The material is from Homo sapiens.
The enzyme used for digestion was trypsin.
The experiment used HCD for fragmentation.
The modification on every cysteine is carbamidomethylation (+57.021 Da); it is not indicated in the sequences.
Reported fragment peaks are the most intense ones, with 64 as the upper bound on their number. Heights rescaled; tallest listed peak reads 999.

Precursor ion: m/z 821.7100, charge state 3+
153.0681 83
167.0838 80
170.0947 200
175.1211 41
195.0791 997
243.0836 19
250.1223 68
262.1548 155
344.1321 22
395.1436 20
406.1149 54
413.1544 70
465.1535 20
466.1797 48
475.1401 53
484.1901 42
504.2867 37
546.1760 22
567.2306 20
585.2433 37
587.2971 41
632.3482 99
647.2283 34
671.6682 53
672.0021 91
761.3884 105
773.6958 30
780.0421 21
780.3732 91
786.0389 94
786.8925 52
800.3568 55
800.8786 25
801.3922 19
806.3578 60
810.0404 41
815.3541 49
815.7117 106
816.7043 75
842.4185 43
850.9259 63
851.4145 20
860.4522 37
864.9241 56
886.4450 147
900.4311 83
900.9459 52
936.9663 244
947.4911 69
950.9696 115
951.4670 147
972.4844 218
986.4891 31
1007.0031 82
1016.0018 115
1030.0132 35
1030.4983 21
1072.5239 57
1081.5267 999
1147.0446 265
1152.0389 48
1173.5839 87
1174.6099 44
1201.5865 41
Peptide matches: {"[Acetyl]-QMMSATAQNREPESVEQLESR": 0.90}
Mods: acetylation on the N-terminus
Chemical formula: C98H163N31O39S2
Calculated monoisotopic mass: 2462.1166 Da
Error: -3.4 ppm
Share of listed intensity explained: 48%
Cleavages seen: 16 of 20
Measured neutral mass: 2462.108 Da
Order not fixed by the main ion series: N9-E11, P12-E13, L18-E19
Peak identities:
mz,ion
175.1211,y1
262.1548,y2
504.2867,y4
587.2971,y10++
632.3482,y5
761.3884,y6
786.8925,y13++
815.7117,prec-H2O+++
842.4185,y14-NH3++
850.9259,y14++
860.4522,y7
886.4450,y15++
936.9663,y16++
947.4911,y8
972.4844,y17++
1007.0031,y18-H2O++
1016.0018,y18++
1072.5239,y19-H2O++
1081.5267,y19++
1147.0446,y20++
1173.5839,y10